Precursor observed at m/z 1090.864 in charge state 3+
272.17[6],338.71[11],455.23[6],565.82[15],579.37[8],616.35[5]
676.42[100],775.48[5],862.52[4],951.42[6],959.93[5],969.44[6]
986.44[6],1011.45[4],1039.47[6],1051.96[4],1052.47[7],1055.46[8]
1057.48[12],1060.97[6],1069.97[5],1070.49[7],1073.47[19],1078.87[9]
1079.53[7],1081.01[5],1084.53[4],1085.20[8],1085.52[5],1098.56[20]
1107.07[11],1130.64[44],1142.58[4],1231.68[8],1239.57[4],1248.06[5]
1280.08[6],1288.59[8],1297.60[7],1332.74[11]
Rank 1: THTNVMNATSPPAGSNGNSVTTPGNSVPPPLPR at M+1
Match probability: 45%
Next best: THTNVMNATSPPAGSN[+0.9840]GNSVTTPGNSVPPPLPR - 35%; THTNVMNATSPPAGSNGN[+0.9840]SVTTPGNSVPPPLPR - 5%
Protein match: WD repeat-containing protein 20 (WDR20, Q8TBZ3)
Protein positions: 399-431
Observed mass: 3269.570 Da (M+1 peak)
Annotated peaks for the leading candidate:
- 272.17: y2
- 338.71: y6^2
- 455.23: int. PGNSV
- 565.82: y11^2
- 579.37: y5
- 616.35: y12^2
- 676.42: y6
- 775.48: y7
- 862.52: y8
- 969.44: b20^2
- 1011.45: b21-NH3^2
- 1039.47: b10-H2O
- 1057.48: b10
- 1070.49: b22^2
- 1084.53: p-H2O^3
- 1098.56: y23-NH3^2
- 1107.07: y23^2
- 1130.64: y11
- 1231.68: y12
- 1248.06: b26^2
- 1288.59: b27-H2O^2
- 1297.60: b27^2
- 1332.74: y13

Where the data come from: The sample material stems from Homo sapiens. Proteolysis: trypsin. Dissociation method: HCD.